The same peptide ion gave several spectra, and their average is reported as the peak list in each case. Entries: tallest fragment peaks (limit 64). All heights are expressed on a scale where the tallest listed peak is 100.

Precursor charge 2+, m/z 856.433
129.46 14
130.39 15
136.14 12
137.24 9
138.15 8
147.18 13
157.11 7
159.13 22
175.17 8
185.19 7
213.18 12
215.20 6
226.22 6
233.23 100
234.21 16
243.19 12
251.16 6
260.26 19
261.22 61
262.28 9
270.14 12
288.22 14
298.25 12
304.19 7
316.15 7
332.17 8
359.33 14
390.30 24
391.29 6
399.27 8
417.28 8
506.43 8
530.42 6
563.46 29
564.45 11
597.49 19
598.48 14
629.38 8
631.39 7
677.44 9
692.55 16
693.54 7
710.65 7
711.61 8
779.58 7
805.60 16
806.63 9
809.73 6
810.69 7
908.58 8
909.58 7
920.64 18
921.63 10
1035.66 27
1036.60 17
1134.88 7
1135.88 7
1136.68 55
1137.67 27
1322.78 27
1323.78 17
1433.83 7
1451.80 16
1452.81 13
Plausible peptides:
#1 FLEWTDDLEGFVLK | very high, 99%
PTMs: none | Molecular formula: C82H118N16O24 | Theoretical neutral mass: 1710.8505 Da | Share of listed intensity explained: 63% | Cleavages seen: 12 of 13 | Residues the ladder does not order: F1-L2
Peak identities: [(147.18, "y1"), (159.13, "imm W"), (233.23, "a2"), (243.19, "b2-H2O or y2-NH3"), (260.26, "y2"), (261.22, "b2"), (359.33, "y3"), (390.30, "b3"), (391.29, "b3 iso1"), (506.43, "y4"), (563.46, "y5"), (564.45, "y5 iso1"), (677.44, "b5"), (692.55, "y6"), (693.54, "y6 iso1"), (805.60, "y7"), (806.63, "y7 iso1"), (920.64, "y8"), (921.63, "y8 iso1"), (1035.66, "y9"), (1036.60, "y9 iso1"), (1136.68, "y10"), (1137.67, "y10 iso1"), (1322.78, "y11"), (1323.78, "y11 iso1"), (1433.83, "y12-H2O"), (1451.80, "y12")]

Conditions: Source organism: Zea mays. Fragmentation was carried out by HCD. Expect fragment mass errors of up to 0.5 m/z.